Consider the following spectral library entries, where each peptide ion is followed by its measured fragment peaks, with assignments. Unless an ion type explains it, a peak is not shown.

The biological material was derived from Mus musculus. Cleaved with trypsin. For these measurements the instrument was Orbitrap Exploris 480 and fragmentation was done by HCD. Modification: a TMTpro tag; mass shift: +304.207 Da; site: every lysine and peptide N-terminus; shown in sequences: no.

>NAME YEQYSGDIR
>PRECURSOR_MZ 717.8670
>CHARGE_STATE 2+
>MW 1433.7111
       m/z  rel. int.        Ion
   136.076          5 Y immonium
   158.093          3     y1-NH3
   175.120         23         y1
   260.090          2 internal-SGD
   271.178          7     y2-NH3
   288.205        100         y2
   305.216          4  whole tag
   386.205          1     y3-NH3
   403.232          1         y3
   421.173          1 internal-EQY
   423.153          2 internal-YSGD
   440.285          3         a1
   468.281          6         b1
   547.285          1         y5
   597.324          7         b2
   697.388          2         a3
   708.860          1 precursor-H2O++
   710.351          2         y6
   725.383         10         b3
   820.400          1     y7-H2O
   821.386          1     y7-NH3
   838.409          7         y7
   860.450          1         a4
   888.445          3         b4
   950.431          1     y8-NH3
   967.451          4         y8
   975.479          1         b5
  1032.503          1         b6
  1129.516          1     b7-H2O
  1147.530         17         b7
Assignment confidence: near certain